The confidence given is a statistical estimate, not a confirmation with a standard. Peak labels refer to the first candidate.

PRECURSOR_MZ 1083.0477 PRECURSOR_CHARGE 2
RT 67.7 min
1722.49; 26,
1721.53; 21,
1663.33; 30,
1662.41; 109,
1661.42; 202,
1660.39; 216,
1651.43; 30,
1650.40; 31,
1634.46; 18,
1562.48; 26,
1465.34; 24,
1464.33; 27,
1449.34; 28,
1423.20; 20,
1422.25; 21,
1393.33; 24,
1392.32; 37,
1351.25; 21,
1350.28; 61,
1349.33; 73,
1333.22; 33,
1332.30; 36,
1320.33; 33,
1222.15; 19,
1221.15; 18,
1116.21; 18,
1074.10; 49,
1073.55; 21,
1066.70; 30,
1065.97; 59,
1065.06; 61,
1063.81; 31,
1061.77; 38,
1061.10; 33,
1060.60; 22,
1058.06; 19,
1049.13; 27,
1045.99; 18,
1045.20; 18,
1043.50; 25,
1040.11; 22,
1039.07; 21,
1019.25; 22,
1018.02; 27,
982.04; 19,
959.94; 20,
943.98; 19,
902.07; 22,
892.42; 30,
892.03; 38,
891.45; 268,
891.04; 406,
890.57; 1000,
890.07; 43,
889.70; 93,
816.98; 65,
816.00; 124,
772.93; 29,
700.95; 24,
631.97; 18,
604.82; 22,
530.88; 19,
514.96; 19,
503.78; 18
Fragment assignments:
mz,ion
772.93,y6
902.07,y7
1049.13,y8
1349.33,y11
1464.33,y12
1650.40,y14
1721.53,y15
700.95,b5
816.00,b6
1045.20,b8
1116.21,b9
1392.32,b11
1634.46,b13
1332.30,y11-NH3
816.98,b6 iso1
1333.22,y11-NH3 iso1
1350.28,y11 iso1
1393.33,b11 iso1
1465.34,y12 iso1
1651.43,y14 iso1
1722.49,y15 iso1
Likeliest peptide: [TMT6plex]-TLAGEN[Deamidated]QTAFEIEELNR - 0.45 / anything else - 0.55
Measured neutral mass: 2164.081 Da

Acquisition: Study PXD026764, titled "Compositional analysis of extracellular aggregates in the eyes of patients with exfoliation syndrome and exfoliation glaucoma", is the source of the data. Taxonomy: Homo sapiens. Lens capsule and aqueous humor from cataract surgery patients with exfoliation syndrome or exfoliation glaucoma were compared with cataract controls using TMT proteomics. The aim was to define the composition of exfoliation material and find biomarkers. Conditions of this sample: material: lens capsule; fraction: 17% acetonitrile elution step. Proteolytic enzyme: trypsin. Instrument = Orbitrap Fusion; fragmentation = CID. Low-resolution MS/MS; allow 0.5 m/z on fragment masses.